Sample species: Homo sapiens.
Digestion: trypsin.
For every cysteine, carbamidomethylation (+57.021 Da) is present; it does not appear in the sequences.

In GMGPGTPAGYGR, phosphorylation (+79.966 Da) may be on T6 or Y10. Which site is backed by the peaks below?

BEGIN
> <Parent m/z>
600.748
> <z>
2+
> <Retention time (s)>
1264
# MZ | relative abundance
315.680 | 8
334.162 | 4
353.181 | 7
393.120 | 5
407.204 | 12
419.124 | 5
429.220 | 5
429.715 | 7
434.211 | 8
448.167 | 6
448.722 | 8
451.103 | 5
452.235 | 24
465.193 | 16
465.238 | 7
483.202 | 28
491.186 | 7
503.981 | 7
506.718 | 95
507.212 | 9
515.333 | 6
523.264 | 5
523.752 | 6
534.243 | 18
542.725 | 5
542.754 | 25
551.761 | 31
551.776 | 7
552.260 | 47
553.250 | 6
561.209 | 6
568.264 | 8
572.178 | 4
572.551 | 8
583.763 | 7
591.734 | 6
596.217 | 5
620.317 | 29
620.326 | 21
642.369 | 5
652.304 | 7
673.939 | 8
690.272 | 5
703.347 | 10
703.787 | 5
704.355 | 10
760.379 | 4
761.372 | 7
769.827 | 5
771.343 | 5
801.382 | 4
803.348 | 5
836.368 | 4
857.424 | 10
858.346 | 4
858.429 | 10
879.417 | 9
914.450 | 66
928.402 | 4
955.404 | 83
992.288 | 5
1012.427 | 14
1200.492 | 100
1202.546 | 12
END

y5 at 523.264 and y6 at 620.317: consistent with T6, not with Y10. T6 is the site: GMGPGT[Phospho]PAGYGR.

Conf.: firm, 99%
Peak assignments: 1200.492 (prec), 506.718 (y10^2), 955.404 (y9), 914.450 (y10-98), 551.761 (prec-98^2), 620.317 (y6), 483.202 (b6-98), 1012.427 (y10), 858.429 (y9-98 isotope), 857.424 (y9-98), 561.209 (internal PGT[Phospho]PAG), 429.220 (y9-98^2), 393.120 (internal GPGT[Phospho]), 523.264 (y5), 760.379 (y8-98), 858.346 (y8), 928.402 (b11-98)